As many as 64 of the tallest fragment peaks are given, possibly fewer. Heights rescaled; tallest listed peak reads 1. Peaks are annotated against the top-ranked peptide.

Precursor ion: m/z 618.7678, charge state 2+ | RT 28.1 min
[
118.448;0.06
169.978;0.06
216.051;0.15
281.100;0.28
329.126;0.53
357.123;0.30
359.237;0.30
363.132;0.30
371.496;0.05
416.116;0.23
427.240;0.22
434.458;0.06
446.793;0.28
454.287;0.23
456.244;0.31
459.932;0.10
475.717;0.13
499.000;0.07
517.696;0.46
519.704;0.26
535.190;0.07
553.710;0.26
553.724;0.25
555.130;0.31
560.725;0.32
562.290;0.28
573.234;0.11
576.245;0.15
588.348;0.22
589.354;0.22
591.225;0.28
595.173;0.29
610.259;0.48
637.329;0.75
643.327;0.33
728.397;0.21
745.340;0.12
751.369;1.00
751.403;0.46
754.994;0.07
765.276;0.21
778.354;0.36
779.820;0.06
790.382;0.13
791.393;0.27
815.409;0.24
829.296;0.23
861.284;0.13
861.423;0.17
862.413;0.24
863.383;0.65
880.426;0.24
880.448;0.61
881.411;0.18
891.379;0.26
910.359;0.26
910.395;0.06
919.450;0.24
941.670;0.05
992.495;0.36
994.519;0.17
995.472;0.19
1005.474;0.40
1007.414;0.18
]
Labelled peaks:
- 359.237: y3
- 637.329: y5
- 751.369: y6
- 880.426: y7
- 357.123: b2
- 862.413: y7-H2O
- 863.383: y7-NH3
- 861.284: b6-NH3
- 329.126: a2
- 610.259: p-NH3++
Proposed peptides:
1. Y(+79.97)LENYDAIR [high]
Formula: C52H78N13O20P
Calculated monoisotopic mass: 1235.5224 Da
Bond coverage: 4 of 8
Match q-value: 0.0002
From protein: Ubiquitin carboxyl-terminal hydrolase isozyme L3 (UCHL3, P15374)
Protein positions: 137-145
Organism: Homo sapiens
Measured neutral mass: 1235.521 Da
Residues whose order the peaks leave open: Y1-L2, Y5-D6, A7-R9

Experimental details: The sample was taken from Homo sapiens. Experimental condition: strain: HEK293T; material: cell lysate; extract: TiO2 phosphopeptide enrichment. The digest was prepared with trypsin.